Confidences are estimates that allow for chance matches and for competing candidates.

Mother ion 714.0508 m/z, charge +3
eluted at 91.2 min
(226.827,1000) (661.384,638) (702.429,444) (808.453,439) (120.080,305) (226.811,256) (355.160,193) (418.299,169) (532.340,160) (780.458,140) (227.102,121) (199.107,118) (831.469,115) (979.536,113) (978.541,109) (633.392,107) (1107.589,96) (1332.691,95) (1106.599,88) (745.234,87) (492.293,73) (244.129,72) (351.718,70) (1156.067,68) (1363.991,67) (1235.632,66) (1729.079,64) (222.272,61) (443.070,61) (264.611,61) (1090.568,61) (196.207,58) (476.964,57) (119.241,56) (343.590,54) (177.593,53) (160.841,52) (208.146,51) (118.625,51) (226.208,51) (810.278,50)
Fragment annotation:
492.29  y4
702.43  y6 +PL
351.72  y6^2
831.47  y7 +E
978.54  y8 +F
1106.60  y9 +Q
1235.63  y10 +E
1332.69  y11 +P
418.30  b1 +(tmtpro)-L
532.34  b2 +N
661.38  b3 +E
808.45  b4 +F
633.39  a3
780.46  a4
199.11  internal PE-CO
227.10  internal PE
355.16  internal PEQ
120.08  immonium F
979.54  y8 isotope
Suggested sequence: (tmtpro)-LNEFPEQFEPLFGLR (99%)
PTMs: a TMTpro tag on the N-terminus
Formula: C95[13C]7H151N21[15N]2O27
Precursor error: -0.9 ppm
Share of listed intensity explained: 59%
Backbone bonds with an ion: 10 of 14
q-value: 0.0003
Residues whose order the peaks leave open: P10-L11, F12-R15

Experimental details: Digestion of the proteins employed trypsin. Analysis was carried out on Orbitrap Fusion Lumos.